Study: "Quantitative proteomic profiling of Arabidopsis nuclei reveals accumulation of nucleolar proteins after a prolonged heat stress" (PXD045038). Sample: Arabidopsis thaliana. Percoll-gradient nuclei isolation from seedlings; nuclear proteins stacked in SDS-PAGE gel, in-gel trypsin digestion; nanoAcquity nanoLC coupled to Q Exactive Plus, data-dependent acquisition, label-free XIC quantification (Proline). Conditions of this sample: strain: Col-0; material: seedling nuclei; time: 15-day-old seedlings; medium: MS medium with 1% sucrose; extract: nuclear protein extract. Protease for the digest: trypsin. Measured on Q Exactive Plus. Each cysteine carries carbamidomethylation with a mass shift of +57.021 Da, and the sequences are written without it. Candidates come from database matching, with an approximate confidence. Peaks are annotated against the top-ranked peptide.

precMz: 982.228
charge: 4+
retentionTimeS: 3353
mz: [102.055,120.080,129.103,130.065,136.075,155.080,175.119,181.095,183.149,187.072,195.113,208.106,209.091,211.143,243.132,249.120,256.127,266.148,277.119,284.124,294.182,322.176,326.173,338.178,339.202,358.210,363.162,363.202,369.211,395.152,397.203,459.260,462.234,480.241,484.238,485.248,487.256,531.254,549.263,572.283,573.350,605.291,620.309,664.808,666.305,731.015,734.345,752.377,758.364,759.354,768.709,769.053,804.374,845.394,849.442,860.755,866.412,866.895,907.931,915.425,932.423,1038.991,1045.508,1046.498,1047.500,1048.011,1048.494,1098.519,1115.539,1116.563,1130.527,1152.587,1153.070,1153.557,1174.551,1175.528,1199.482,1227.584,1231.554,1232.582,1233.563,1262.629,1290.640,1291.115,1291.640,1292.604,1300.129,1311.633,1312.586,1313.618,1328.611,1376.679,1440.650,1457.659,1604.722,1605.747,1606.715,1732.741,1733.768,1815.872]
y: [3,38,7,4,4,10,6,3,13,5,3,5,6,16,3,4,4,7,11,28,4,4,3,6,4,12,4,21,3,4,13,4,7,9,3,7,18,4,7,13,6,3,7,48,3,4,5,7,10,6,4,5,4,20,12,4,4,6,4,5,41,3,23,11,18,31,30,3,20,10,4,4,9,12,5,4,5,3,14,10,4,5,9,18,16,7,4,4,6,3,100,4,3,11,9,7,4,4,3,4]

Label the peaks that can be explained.
y1+ at 175.119; y2+ at 338.178; y3+ at 485.248; y3++ at 243.132; y4+ at 572.283; y5+ at 758.364; y6+ at 845.394; y7+ at 932.423; y8+ at 1045.508; y9+ at 1174.551; y10+ at 1231.554; y11+ at 1328.611; y11++ at 664.808; y12+ at 1457.659; y13+ at 1604.722; y15++ at 907.931; y20++ at 1153.557; y22+++ at 866.412; y27+++ at 1048.494; b3+ at 339.202; b26++ at 1376.679; y12-NH3+ at 1440.650; b2-H2O+ at 208.106; b2-NH3+ at 209.091; b3-NH3+ at 322.176; b5-NH3+ at 480.241; b13-H2O+ at 1311.633; b13-NH3+ at 1312.586; b16-NH3++ at 866.895; b17-NH3++ at 915.425; b20-H2O++ at 1047.500; b20-NH3++ at 1048.011; b22-H2O++ at 1152.587; b22-NH3++ at 1153.070; b24-H2O++ at 1290.640; b24-NH3++ at 1291.115; internal PG at 155.080; internal PI-CO at 183.149; internal GE at 187.072; internal PP at 195.113; internal PI at 211.143; internal PPA at 266.148; internal FE at 277.119; internal EPG at 284.124; internal PLF at 358.210; internal PPPA at 363.202; internal PIGT at 369.211; internal PGELS at 484.238; internal PLFE at 487.256; E immonium at 102.055; F immonium at 120.080; Y immonium at 136.075

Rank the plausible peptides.
QPIGTSAQSTDKDYKEPPPAPLFEPGELSSWSFYR, secure, 99%

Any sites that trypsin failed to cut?
2 in total, after K12 and K15.